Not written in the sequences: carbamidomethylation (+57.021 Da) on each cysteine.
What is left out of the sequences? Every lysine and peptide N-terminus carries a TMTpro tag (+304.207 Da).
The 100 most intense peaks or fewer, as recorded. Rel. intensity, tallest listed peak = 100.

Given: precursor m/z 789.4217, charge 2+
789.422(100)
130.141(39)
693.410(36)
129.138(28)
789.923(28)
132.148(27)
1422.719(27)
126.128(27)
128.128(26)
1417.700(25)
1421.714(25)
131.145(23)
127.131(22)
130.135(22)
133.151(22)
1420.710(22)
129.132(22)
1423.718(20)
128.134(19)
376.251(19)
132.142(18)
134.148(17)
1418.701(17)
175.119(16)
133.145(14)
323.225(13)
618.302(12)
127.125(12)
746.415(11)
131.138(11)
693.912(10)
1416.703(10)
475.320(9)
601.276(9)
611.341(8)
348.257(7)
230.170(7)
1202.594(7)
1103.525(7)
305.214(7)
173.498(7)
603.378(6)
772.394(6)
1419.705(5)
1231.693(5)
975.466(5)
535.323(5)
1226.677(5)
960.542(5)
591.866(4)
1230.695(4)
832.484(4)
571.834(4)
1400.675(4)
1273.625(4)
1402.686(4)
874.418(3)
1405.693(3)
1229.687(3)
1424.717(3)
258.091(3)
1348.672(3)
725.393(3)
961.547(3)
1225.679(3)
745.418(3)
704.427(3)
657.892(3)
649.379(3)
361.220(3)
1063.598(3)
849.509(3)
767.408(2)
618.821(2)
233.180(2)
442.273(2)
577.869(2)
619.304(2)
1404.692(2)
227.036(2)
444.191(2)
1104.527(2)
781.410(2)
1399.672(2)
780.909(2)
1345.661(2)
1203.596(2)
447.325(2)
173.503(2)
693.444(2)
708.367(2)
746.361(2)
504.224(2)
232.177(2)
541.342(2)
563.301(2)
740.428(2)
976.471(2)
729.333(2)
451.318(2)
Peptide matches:
#1 AVQTQQPCSVR (99%)
Molecular formula: C59[13C]7H113N19[15N]2O21S
Mass error: -1.8 ppm
Intensity explained: 63%
Bonds covered: 8 of 10
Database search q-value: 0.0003
Order not shown by the fragments: P7-C8, S9-V10
What each peak is: precursor++ 789.42; reporter 130.14; reporter 129.14; precursor++ isotope 789.92; reporter 132.15; reporter 126.13; reporter 128.13; reporter 131.15; reporter 127.13; reporter 130.14; reporter 133.15; reporter 129.13; reporter 128.13; b_1 376.25; reporter 132.14; reporter 134.15; y_1 175.12; reporter 133.15; y_5 618.30; reporter 127.13; reporter 131.14; b_2 475.32; y_5-NH3 601.28; a_1 348.26; y_10 1202.59; y_9 1103.53; cleaved tag 305.21; b_3 603.38; y_8 975.47; b_6 960.54; b_5 832.48; y_7 874.42; b_6 isotope 961.55; b_4 704.43; y_3 361.22; y_5 isotope 619.30; internal PCSV 444.19; y_9 isotope 1104.53; precursor-NH3++ isotope 781.41; precursor-NH3++ 780.91; y_10 isotope 1203.60; a_2 447.33; y_6 746.36; y_4-NH3 504.22; y_8 isotope 976.47; y_6-NH3 729.33

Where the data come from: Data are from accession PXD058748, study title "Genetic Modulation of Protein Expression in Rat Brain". The sample was taken from Rattus norvegicus. Enzymatic digestion was performed using trypsin. Acquisition details: instrument Orbitrap Fusion, fragmentation HCD.